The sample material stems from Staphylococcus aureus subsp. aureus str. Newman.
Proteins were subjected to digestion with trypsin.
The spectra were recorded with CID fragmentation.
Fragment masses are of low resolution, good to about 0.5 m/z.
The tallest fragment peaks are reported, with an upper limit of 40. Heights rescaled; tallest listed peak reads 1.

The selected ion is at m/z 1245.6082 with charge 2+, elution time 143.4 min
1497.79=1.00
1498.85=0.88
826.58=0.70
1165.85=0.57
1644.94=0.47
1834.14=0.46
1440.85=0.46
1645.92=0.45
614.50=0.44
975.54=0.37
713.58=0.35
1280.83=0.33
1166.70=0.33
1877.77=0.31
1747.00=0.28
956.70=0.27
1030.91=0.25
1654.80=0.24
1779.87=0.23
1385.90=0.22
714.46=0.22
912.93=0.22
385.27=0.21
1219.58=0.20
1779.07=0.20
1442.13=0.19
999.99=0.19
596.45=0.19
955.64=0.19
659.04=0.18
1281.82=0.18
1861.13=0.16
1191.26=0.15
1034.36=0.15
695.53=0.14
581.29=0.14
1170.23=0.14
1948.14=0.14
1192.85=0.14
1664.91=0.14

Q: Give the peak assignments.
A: 385.27 (y3); 614.50 (y5); 713.58 (y6); 826.58 (y7); 955.64 (y8); 1165.85 (y10); 1280.83 (y11); 1440.85 (y12); 1497.79 (y13); 1644.94 (y14); 1030.91 (y18++); 1664.91 (b15); 596.45 (y5-H2O); 695.53 (y6-H2O); 975.54 (b9-H2O); 1166.70 (y10 13C); 1281.82 (y11 13C); 1498.85 (y13 13C); 1645.92 (y14 13C)

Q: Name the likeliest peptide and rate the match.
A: DSEVLNSTFGC[Carbamidomethyl]DPLEIVQTISR[Label:13C(6)15N(4)] (confidence 0.99)

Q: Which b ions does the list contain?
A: b15.

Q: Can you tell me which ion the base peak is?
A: The m/z 1497.79 peak is y13, meaning the last 13 residues (GCDPLEIVQTISR), charge 1+.

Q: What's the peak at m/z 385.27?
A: The ion observed at m/z 385.27 is y3. It represents the last 3 residues (ISR), charge 1+.

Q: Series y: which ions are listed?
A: y3, y5, y6, y7, y8, y10, y11, y12, y13, y14 and y18.